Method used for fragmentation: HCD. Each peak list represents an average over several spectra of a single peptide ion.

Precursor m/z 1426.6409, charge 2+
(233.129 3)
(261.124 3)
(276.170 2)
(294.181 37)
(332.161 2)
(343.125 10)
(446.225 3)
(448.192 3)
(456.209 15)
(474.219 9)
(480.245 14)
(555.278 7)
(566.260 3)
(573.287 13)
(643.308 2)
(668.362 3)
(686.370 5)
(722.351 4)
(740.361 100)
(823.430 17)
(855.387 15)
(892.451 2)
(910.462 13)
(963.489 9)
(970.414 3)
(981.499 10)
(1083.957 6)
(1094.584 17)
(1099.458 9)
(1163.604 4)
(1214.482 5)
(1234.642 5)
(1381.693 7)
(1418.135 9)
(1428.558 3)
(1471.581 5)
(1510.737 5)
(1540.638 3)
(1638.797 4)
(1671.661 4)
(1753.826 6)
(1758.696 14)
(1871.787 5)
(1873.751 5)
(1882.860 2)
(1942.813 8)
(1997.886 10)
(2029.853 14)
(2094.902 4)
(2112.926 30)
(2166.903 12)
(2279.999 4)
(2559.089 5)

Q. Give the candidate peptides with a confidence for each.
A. {"DASSIVLHSALSAEEQDEDDPYADFK": 0.99}

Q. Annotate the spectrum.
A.
* 233.129 = int. PY-CO
* 261.124 = int. PY
* 276.170 = y2-H2O+
* 294.181 = y2+
* 332.161 = int. PYA
* 343.125 = b4-H2O+
* 446.225 = a5+
* 456.209 = b5-H2O+
* 474.219 = b5+
* 480.245 = y4+
* 555.278 = b6-H2O+
* 573.287 = b6+
* 643.308 = y5+
* 668.362 = b7-H2O+
* 686.370 = b7+
* 722.351 = y6-H2O+
* 740.361 = y6+
* 823.430 = b8+
* 855.387 = y7+
* 892.451 = b9-H2O+
* 910.462 = b9+
* 963.489 = b10-H2O+
* 970.414 = y8+
* 981.499 = b10+
* 1083.957 = y19++
* 1094.584 = b11+
* 1099.458 = y9+
* 1163.604 = b12-H2O+
* 1214.482 = y10+
* 1234.642 = b13-H2O+
* 1381.693 = b14+
* 1418.135 = parent-NH3++
* 1471.581 = y12+
* 1510.737 = b15+
* 1638.797 = b16+
* 1671.661 = y14+
* 1753.826 = b17+
* 1758.696 = y15+
* 1871.787 = y16+
* 1882.860 = b18+
* 1942.813 = y17+
* 1997.886 = b19+
* 2029.853 = y18+
* 2094.902 = b20-H2O+
* 2112.926 = b20+
* 2166.903 = y19+
* 2279.999 = y20+
* 2559.089 = b24+